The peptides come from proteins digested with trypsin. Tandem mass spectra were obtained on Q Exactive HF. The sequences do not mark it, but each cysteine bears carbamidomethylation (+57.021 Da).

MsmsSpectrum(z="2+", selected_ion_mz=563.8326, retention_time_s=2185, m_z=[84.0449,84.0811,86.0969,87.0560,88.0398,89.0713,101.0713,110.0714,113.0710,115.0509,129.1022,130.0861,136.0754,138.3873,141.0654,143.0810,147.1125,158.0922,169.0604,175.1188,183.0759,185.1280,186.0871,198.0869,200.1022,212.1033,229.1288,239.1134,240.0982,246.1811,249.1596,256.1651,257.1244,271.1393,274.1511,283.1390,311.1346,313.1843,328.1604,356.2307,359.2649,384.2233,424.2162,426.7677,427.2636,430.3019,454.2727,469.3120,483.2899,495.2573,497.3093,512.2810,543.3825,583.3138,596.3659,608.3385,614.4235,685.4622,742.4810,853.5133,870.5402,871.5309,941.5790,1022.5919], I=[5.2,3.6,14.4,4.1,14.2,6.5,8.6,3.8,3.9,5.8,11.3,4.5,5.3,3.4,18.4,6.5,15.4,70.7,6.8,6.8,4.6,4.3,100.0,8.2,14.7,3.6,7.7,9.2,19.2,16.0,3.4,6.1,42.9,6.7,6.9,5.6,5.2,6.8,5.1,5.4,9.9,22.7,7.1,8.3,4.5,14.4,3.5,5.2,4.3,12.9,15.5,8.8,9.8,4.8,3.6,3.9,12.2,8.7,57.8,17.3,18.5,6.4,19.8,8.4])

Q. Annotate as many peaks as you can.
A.
y1	147.11
y2	246.18
y3	359.26
y4	430.30
y5	543.38
y6	614.42
y7	685.46
y8	742.48
y9	870.54
y10	941.58
b2	186.09
b3	257.12
y1-H2O	129.10
y1-NH3	130.09
y9-NH3	853.51
y9-NH3(2+)	427.26
b2-NH3	169.06
b3-H2O	239.11
b3-NH3	240.10
a1	87.06
a2	158.09
a3	229.13
internal AA	143.08
internal AL	185.13
internal AQ	200.10
internal AAL	256.17
internal AAQ	271.14
internal GAAL	313.18
internal AAQG	328.16
imm. Q-NH3	84.04
imm. K-NH3	84.08
imm. L/I	86.10
imm. Q	101.07

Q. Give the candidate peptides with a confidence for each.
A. NAAQGAALAIVK
Estimated confidence: confident, 99%

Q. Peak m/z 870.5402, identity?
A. The peak at m/z 870.5402 is the ion y9, which here means the last 9 residues (QGAALAIVK), charge 1+.

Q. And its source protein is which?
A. ABC transporter domain-containing protein (ASPBRDRAFT_29354, A0A1L9UKX1), residues 125 to 136.

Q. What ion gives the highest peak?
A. What appears at m/z 186.0871 is b2, namely the first 2 residues (NA), charge 1+.

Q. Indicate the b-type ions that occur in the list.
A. b2 and b3.